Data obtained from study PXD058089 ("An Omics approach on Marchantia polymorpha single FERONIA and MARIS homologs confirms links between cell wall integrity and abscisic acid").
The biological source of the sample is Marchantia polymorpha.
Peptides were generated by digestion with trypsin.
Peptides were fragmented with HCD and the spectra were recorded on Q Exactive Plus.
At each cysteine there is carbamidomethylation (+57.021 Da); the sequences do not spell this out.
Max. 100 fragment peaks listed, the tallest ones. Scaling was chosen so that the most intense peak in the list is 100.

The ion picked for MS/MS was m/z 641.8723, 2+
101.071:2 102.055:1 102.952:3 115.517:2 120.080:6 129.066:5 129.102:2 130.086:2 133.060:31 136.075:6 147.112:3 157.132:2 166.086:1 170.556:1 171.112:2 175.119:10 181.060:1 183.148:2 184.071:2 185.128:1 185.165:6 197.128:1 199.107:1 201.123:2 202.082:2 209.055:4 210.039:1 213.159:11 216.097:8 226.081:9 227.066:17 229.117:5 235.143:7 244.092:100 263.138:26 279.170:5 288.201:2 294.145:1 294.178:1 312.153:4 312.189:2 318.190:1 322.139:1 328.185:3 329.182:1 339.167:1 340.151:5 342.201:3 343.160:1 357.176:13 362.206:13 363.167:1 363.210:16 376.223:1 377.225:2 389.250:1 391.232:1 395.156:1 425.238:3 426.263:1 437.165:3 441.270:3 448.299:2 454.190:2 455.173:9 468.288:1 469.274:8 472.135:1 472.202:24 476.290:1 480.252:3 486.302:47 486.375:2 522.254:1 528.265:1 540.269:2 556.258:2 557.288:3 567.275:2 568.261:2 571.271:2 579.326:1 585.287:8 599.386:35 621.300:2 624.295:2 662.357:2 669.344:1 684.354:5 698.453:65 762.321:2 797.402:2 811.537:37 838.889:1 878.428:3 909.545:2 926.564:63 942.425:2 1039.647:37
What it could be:
#1 DQLDIVIPTIR [0.99]
PTMs: none
Calculated mass: 1281.7293 Da
Precursor mass error: +0.6 ppm
Cleavages seen: 9 of 10
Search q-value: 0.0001
Protein match: UDP-arabinopyranose mutase (AXG93_3217s1280, A0A176VXV8)
Residues: 16-26
Protein's organism: Marchantia polymorpha
Observed mass: 1281.730 Da
Matched peaks:
101.071  immonium Q
175.119  y(1)
185.165  internal IV-CO
201.123  internal LD-CO
213.159  internal IV
216.097  a(2)
226.081  b(2)-H2O
227.066  b(2)-NH3
229.117  internal LD
244.092  b(2)
288.201  y(2)
294.178  internal IPT-H2O
312.189  internal IPT
328.185  internal DIV
329.182  a(3)
339.167  b(3)-H2O
340.151  b(3)-NH3
342.201  internal LDI
357.176  b(3)
389.250  y(3)
441.270  internal LDIV
454.190  b(4)-H2O
455.173  b(4)-NH3
468.288  y(4)-H2O
469.274  y(4)-NH3
472.202  b(4)
486.302  y(4)
557.288  a(5)
567.275  b(5)-H2O
568.261  b(5)-NH3
585.287  b(5)
599.386  y(5)
684.354  b(6)
698.453  y(6)
811.537  y(7)
909.545  y(8)-NH3
926.564  y(8)
1039.647  y(9)
Further peaks fit a co-eluting peptide: TPEEVIQIASEM(+15.99)VAYAR (3+, m/z 641.66): b(2) 199.107, y(4) 480.252, b(5) 556.258, y(5) 579.326, b(6) 669.344, b(7) 797.402